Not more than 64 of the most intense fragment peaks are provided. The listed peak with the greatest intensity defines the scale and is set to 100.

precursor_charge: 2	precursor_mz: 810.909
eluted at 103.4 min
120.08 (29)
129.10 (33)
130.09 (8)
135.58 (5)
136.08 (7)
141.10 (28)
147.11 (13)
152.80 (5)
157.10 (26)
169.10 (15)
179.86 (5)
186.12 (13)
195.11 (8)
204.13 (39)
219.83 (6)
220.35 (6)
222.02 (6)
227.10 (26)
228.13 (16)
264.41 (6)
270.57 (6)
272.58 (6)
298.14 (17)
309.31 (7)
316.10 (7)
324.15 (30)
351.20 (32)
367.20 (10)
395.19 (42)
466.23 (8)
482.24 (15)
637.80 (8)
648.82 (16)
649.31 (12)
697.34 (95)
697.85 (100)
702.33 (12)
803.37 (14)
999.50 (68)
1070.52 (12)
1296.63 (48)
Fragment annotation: 147.11 = y1 +K, 204.13 = y2 +G, 351.20 = y3 +F, 482.24 = y4 +M, 702.33 = y6 +GY, 803.37 = y7 +T, 999.50 = y9 +PV, 1070.52 = y10 +A, 1296.63 = y12 +PE, 648.82 = y12²⁺, 697.34 = y13²⁺ +P, 157.10 = b1 +(carb)-I, 228.13 = b2 +A, 130.09 = y1-NH3, 186.12 = y2-H2O, 129.10 = a1, 141.10 = internal AP-CO, 169.10 = internal AP, 195.11 = internal PP, 227.10 = internal PE, 298.14 = internal PEA, 324.15 = internal PPE, 395.19 = internal APPE, 120.08 = immonium F, 136.08 = immonium Y, 697.85 = y13²⁺ iso1
Candidate: (carb)-IAPPEAPVTGYMFGK
Certainty: confident, 99%
Modified residues: carbamylation on the N-terminus
Calculated mass: 1619.8018 Da
Backbone bonds with an ion: 11 of 14
Protein's organism: Homo sapiens
Measured neutral mass: 1619.803 Da
Order not fixed by the main ion series: P4-E5, P7-V8, G10-Y11

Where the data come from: Source organism: Homo sapiens. Conditions of this sample: material: cultured cells; fraction: HILIC fraction 11. The proteins had been digested by trypsin. Tandem mass spectra were obtained by HCD.